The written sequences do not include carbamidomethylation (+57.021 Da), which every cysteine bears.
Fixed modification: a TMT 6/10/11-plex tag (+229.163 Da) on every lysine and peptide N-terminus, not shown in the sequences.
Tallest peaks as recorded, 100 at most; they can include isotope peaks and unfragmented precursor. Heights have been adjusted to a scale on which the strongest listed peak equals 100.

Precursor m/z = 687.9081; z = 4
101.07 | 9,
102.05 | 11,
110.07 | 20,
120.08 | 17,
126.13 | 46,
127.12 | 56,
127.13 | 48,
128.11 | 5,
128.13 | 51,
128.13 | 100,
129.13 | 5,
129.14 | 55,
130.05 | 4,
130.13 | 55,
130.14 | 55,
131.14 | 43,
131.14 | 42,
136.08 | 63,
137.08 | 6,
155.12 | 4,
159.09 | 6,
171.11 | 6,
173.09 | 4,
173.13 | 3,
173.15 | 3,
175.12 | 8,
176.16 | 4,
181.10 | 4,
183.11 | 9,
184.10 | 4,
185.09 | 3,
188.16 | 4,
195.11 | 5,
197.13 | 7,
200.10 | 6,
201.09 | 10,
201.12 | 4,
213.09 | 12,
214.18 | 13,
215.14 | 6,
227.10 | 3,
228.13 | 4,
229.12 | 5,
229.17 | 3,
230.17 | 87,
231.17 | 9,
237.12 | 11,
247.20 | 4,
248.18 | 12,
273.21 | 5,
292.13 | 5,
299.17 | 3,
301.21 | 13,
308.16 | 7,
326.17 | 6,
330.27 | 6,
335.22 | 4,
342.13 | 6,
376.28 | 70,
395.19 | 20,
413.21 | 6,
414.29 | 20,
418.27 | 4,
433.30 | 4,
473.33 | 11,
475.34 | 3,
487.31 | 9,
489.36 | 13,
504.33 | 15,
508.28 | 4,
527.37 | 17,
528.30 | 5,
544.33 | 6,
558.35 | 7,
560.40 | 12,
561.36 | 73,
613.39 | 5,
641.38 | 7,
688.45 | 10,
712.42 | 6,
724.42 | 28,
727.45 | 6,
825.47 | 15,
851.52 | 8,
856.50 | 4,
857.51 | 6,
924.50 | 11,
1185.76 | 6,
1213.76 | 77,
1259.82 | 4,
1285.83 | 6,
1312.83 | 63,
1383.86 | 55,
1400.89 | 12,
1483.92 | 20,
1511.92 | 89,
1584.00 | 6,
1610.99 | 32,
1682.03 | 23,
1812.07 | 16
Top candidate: ALIEAEKVAQVAEITYGQK - near certain, 99%
Elemental formula: C116[13C]12H213N26[15N]3O36
Theoretical neutral mass: 2747.6042 Da
Backbone bonds with an ion: 16 of 18
Protein: Erlin-2 (ERLIN2, O94905)
Protein positions: 214-232
Stretches of unproven order: E4-A5, E13-I14
Peak identities: reporter ion (128.13), b10 (1511.92), whole tag (230.17), b7 (1213.76), y3 (561.36), y1 (376.28), Y immonium (136.08), b8 (1312.83), reporter ion (127.12), reporter ion (129.14), reporter ion (130.14), b9 (1383.86), reporter ion (130.13), reporter ion (128.13), reporter ion (127.13), reporter ion (126.13), reporter ion (131.14), reporter ion (131.14), b11 (1610.99), y4 (724.42), b12 (1682.03), b2 (414.29), a10 (1483.92), b3 (527.37), y2 (504.33), y5 (825.47), b1 (301.21), E immonium (102.05), EA internal (201.09), y2-NH3 (487.31), Q immonium (101.07), whole tag M+1 (231.17), AEK internal (558.35), IT-H2O internal (197.13), y3-NH3 (544.33), b5 (727.45), Y immonium M+1 (137.08), AQ internal (200.10), a7 (1185.76), VA internal (171.11), IT internal (215.14), reporter ion (129.13), a1 (273.21), EA-CO internal (173.09), b6 (856.50), QV internal (228.13), VAQ internal (299.17)

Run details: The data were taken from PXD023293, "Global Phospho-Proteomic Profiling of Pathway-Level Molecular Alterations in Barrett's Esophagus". Sample origin: Homo sapiens. Experimental condition: material: esophageal biopsy; multiplexed: Barrett's esophagus, paired adjacent normal and non-Barrett's control biopsies. Cleaved with trypsin. The spectra were recorded on Q Exactive HF-X. Peaks come from MaxQuant's processed lists, in which most multiply charged fragments are given as 1+.